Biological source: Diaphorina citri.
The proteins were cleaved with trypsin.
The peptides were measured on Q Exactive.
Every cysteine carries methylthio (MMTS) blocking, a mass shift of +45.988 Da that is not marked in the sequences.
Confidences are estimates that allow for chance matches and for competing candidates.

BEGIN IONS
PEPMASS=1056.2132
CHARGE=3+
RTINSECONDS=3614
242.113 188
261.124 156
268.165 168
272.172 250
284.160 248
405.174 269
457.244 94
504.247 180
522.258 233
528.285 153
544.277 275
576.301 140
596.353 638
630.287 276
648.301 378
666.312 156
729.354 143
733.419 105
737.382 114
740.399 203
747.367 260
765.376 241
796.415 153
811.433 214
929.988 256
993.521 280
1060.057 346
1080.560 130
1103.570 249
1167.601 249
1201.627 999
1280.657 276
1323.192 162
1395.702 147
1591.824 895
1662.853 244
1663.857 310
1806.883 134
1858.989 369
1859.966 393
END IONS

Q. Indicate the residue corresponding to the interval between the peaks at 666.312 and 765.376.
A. A gap of 99.064 fits valine (V), residue mass 99.068.

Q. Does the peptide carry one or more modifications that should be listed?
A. No, nothing to report.

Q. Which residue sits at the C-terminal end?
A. Arginine (R)

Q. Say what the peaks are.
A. y2 +PR at 272.172; y5 +PLN at 596.353; y6 +H at 733.419; y8 +PY at 993.521; y9 +S at 1080.560; y10 +S at 1167.601; y11 +I at 1280.657; y12 +D at 1395.702; y14 +PV at 1591.824; y14²⁺ at 796.415; y15 +A at 1662.853; y17 +PV at 1858.989; y17²⁺ at 929.988; y19²⁺ +PY at 1060.057; y20²⁺ +S at 1103.570; y22²⁺ +PV at 1201.627; y25²⁺ +SGV at 1323.192; b5 at 522.258; b7 +SG at 666.312; b8 +V at 765.376; b3-H2O at 242.113; b4-H2O at 405.174; b5-H2O at 504.247; b7-H2O at 648.301; b8-H2O at 747.367; a8 at 737.382; int PY at 261.124; int PVA at 268.165; int PVS at 284.160; int PYPV at 457.244; int PYPVA at 528.285; int PVSPY at 544.277; y15+i at 1663.857

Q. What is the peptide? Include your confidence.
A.
- TASYVSGVPVSPYPVAPVDISSPYHPLNPR 0.99

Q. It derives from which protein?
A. Uncharacterized protein LOC103520858 (LOC103520858, A0A1S3DLW1), residues 277 to 306.

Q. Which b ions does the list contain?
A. b5, b7 and b8.

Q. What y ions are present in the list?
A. y2, y5, y6, y8, y9, y10, y11, y12, y14, y15, y17, y19, y20, y22 and y25.

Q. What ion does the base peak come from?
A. That peak, m/z 1201.627, is y22²⁺: the last 22 residues (PVSPYPVAPVDISSPYHPLNPR), charge 2+.